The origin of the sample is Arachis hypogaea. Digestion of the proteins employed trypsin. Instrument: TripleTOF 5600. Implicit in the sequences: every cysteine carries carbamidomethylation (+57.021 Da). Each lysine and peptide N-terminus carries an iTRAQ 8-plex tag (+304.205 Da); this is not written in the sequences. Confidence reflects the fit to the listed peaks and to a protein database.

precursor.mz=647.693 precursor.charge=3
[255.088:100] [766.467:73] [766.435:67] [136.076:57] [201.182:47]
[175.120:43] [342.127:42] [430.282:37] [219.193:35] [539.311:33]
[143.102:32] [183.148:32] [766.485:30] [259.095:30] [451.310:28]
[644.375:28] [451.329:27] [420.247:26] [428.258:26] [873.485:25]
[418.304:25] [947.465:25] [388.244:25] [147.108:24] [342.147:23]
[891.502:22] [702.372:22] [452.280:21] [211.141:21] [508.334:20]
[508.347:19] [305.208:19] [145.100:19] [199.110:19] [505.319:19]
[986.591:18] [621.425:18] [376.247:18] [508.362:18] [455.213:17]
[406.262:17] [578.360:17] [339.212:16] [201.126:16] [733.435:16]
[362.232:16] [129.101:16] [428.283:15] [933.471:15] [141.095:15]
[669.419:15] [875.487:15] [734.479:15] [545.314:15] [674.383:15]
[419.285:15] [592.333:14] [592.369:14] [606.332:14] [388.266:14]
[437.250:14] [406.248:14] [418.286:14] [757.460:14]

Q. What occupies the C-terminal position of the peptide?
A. Arginine (R).

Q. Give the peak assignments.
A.
  175.120 y1
  430.282 y4
  545.314 y5
  644.375 y6
  757.460 y7
  452.280 b1
  539.311 b2
  702.372 b3
  674.383 a3
  136.076 Imm-Y

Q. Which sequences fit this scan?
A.
* FSYLNGPTIVDAALR (very high, 99%)

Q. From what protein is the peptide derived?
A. Methylcrotonoyl-CoA carboxylase subunit alpha (Ahy_A02g008765, A0A445EFE9), residues 108 to 122.

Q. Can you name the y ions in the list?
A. y1, y4, y5, y6 and y7.

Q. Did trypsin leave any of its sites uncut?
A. It has none.